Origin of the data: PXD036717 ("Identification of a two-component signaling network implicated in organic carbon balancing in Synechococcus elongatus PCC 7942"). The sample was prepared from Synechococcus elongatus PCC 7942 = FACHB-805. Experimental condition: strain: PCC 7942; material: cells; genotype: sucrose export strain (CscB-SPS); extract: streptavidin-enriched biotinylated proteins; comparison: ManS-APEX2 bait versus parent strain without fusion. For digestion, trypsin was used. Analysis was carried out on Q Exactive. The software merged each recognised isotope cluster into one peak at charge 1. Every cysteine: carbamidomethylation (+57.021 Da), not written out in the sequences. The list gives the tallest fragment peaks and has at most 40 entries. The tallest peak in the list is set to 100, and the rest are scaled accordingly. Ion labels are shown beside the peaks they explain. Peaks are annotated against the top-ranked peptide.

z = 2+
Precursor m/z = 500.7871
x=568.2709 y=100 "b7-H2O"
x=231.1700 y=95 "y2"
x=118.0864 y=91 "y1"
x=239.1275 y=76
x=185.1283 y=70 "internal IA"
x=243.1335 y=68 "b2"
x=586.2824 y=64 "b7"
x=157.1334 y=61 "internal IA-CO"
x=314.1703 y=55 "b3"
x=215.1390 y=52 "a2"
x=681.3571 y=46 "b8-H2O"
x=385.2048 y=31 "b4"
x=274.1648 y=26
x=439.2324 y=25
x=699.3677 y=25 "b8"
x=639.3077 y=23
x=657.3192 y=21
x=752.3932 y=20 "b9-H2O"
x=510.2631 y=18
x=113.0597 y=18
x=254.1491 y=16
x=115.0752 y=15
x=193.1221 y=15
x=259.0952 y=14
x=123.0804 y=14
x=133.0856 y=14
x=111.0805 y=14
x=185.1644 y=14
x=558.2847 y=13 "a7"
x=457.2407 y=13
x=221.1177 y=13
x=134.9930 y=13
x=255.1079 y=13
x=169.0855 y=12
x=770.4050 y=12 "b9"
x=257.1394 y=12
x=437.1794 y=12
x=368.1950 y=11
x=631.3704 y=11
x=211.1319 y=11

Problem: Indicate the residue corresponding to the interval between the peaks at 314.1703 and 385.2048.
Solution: Gap: 71.0345 | Match: alanine (A) | Residue mass: 71.0371

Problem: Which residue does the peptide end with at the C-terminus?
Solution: V (valine).

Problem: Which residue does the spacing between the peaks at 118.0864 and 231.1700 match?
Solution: The match is leucine or isoleucine (L/I): gap 113.0836, residue mass 113.0841.

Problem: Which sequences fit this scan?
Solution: IEAAGGSIALV (0.99)

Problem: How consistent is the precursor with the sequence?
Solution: -0.4 ppm, based on a calculated m/z of 500.7873.